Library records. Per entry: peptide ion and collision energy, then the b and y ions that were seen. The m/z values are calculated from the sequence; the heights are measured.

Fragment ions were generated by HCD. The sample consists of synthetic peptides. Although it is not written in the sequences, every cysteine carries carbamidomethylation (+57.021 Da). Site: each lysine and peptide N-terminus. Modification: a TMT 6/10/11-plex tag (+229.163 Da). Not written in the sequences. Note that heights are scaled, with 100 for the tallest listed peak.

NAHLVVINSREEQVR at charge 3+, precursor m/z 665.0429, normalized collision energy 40
175.119 61 y1
274.187 4 y2
276.658 83 b3++
333.200 80 b4++
344.213 22 b1
382.734 38 b5++
402.246 15 y3
408.720 3 y6++
415.250 41 b2
432.269 14 b6++
452.236 3 y7++
531.289 14 y4
552.309 69 b3
565.799 3 y9++
615.333 5 y10++
660.331 12 y5
664.868 24 y11++
665.393 100 b4
721.410 13 y12++
731.920 7 b11++
764.462 12 b5
789.939 11 y13++
796.441 11 b12++
816.432 3 y6
825.458 9 y14++
860.471 12 b13++
863.530 7 b6
903.464 4 y7
910.005 10 b14++
1017.507 3 y8
1130.591 4 y9
1229.660 4 y10

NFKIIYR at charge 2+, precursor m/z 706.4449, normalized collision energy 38
175.119 100 y1
338.182 13 y2
344.213 27 b1
451.266 19 y3
481.315 64 b4++
491.282 12 b2
537.857 66 b5++
564.350 16 y4
619.389 35 b6++
848.539 31 b3
961.624 17 b4
1068.677 12 y6
1074.708 22 b5
1237.771 26 b6

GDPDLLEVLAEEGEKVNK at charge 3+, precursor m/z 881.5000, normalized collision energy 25
376.276 12 y1
402.219 89 b2
473.826 20 y4++
490.319 15 y2
566.858 28 y6++
589.387 8 y3
614.298 24 b4
695.901 6 y8++
727.382 6 b5
731.419 4 y9++
787.961 7 y10++
837.496 9 y11++
840.466 6 b6
946.645 6 y4
958.559 6 y13++
969.509 9 b7
1015.101 26 y14++
1068.578 9 b8
1077.091 15 b16++
1121.141 100 y16++
1132.709 9 y6
1261.752 4 y7
1381.741 6 b11
1696.848 3 b14

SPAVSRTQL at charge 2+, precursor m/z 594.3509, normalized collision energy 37
132.102 2 y1
260.160 5 y2
317.202 100 b1
361.208 4 y3
414.255 25 b2
436.253 4 y8++
464.774 7 b7++
485.292 27 b3
517.309 3 y4
528.804 20 b8++
584.361 40 b4
604.341 7 y5
671.393 10 b5
703.410 4 y6
774.447 5 y7
827.494 1 b6
871.500 49 y8

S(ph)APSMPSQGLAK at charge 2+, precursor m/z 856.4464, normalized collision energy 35
376.276 62 y1
397.169 47 b1
447.313 46 y2
465.285 6 y7++
468.206 9 b2
560.397 12 y3
617.418 36 y4
622.847 5 y10++
652.290 2 b4
658.366 4 y11++
745.477 11 y5
783.331 5 b5
832.509 11 y6
929.562 100 y7
1060.602 12 y8
1147.634 7 y9
1244.687 41 y10
1315.724 12 y11

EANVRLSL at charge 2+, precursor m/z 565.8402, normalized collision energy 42
132.102 10 y1
219.134 23 y2
332.218 2 y3
359.213 27 b1
386.737 5 y7++
400.235 48 b5++
430.250 24 b2
456.777 4 b6++
488.319 7 y4
500.293 14 b7++
544.293 100 b3
587.388 5 y5
643.361 37 b4
701.430 6 y6
772.468 28 y7

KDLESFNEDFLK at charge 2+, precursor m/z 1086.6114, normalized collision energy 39
376.276 100 y1
489.360 35 y2
587.428 35 b1
589.845 3 b6++
636.428 88 y3
646.866 7 b7++
702.455 83 b2
711.387 5 b8++
751.455 18 y4
768.901 39 b9++
815.539 15 b3
842.435 6 b10++
880.498 9 y5
898.977 2 b11++
944.582 33 b4
994.541 9 y6
1031.614 10 b5
1141.609 5 y7
1178.682 6 b6
1228.641 11 y8
1292.725 9 b7
1357.684 3 y9
1421.768 5 b8
1470.768 7 y10
1536.795 23 b9
1585.795 4 y11
1683.863 2 b10
1796.947 2 b11

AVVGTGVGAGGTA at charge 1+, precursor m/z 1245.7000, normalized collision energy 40
191.103 1 y2
301.207 100 b1
400.276 82 b2
499.344 25 b3
556.366 20 b4
657.413 12 b5
714.435 15 b6
813.503 3 b7
870.525 3 b8

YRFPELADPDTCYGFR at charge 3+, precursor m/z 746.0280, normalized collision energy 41
175.119 50 y1
275.171 33 b2++
322.187 3 y2
348.705 4 b3++
379.209 14 y3
393.234 11 b1
397.232 4 b4++
461.753 48 b5++
518.295 12 b6++
542.272 15 y4
549.335 9 b2
553.813 12 b7++
611.327 100 b8++
659.853 3 b9++
696.403 4 b3
702.303 11 y5
717.367 18 b10++
767.891 4 b11++
803.350 70 y6
918.377 18 y7
922.498 16 b5
1015.430 85 y8
1035.583 4 b6
1201.494 3 y10
1221.646 13 b8

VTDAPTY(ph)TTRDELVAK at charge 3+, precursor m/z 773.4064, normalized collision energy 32
329.239 35 b1
330.236 5 y4++
376.276 27 y1
430.286 11 b2
447.313 38 y2
530.322 7 y7++
545.313 100 b3
580.845 4 y8++
616.350 21 b4
631.369 5 y9++
659.465 22 y4
708.342 10 b10++
752.884 3 y10++
765.856 28 b11++
788.508 18 y5
814.451 5 b6
830.377 22 b12++
851.934 25 y12++
886.919 14 b13++
887.453 99 y13++
903.535 11 y6
936.453 12 b14++
944.966 10 y14++
971.972 6 b15++
995.490 27 y15++

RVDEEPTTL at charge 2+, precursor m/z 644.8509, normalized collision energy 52
132.102 41 y1
233.150 27 y2
365.208 59 b4++
386.271 55 b1
429.730 32 b5++
478.256 23 b6++
485.340 18 b2
600.367 100 b3
729.409 27 b4
858.452 14 b5

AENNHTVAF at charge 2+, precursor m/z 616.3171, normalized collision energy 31
166.086 2 y1
237.123 4 y2
398.201 43 b5++
430.250 3 b2
448.725 100 b6++
498.259 24 b7++
533.778 35 b8++
544.293 5 b3
658.336 43 b4
795.395 10 b5
896.442 2 b6

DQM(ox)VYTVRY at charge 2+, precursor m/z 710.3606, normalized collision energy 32
338.182 14 y2
345.197 100 b1
437.251 29 y3
473.256 39 b2
538.298 25 y4
619.824 57 b8++
719.360 68 b4
800.430 35 y6
882.423 30 b5
947.466 10 y7
983.471 35 b6
1075.524 29 y8
1082.539 15 b7

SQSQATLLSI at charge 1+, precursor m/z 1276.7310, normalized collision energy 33
219.134 1 y2
317.202 11 b1
445.261 23 b2
532.293 22 b3
660.351 56 b4
731.389 64 b5
832.436 100 b6
945.520 91 b7
1058.604 69 b8
1145.636 23 b9